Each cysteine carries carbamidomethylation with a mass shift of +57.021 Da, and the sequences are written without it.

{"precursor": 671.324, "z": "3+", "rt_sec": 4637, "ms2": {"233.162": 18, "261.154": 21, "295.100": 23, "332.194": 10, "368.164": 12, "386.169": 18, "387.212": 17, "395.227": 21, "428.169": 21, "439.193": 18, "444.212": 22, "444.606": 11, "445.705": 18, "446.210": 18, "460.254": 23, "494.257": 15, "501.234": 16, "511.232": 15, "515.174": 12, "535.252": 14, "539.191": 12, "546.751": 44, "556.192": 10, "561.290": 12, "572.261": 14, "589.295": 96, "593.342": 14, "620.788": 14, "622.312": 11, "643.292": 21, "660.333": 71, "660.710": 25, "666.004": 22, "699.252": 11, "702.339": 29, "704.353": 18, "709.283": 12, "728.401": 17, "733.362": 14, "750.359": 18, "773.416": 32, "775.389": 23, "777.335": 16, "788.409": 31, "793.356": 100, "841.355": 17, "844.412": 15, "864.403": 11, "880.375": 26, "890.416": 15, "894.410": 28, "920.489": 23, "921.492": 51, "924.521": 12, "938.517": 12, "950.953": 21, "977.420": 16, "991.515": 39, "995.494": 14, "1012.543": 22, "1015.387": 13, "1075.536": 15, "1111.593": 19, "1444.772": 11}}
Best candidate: LLYECNPMAFIAEQAGGK
Confidence in the match: 0.99
Matched intensity: 33%
Bond coverage: 10 of 17
Protein: Fructose-1,6-bisphosphatase class 1 (fbp, A5FMJ5)
Precursor neutral mass: 2010.950 Da
Stretches of unproven order: L1-N6, G16-K18
Peaks accounted for: b6+ = 793.356, y6+ = 589.295, y7+ = 660.333, y10+ = 991.515, y8+ = 773.416, y9+ = 920.489, y5+ = 460.254, y3+ = 261.154, internal-EQAG = 386.169, y8++ = 387.212, b7+ = 890.416, y4+ = 332.194

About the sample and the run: Species: Flavobacterium johnsoniae. Sample details: medium: CYE medium. The digest was prepared with trypsin. The instrument in this experiment was timsTOF Pro.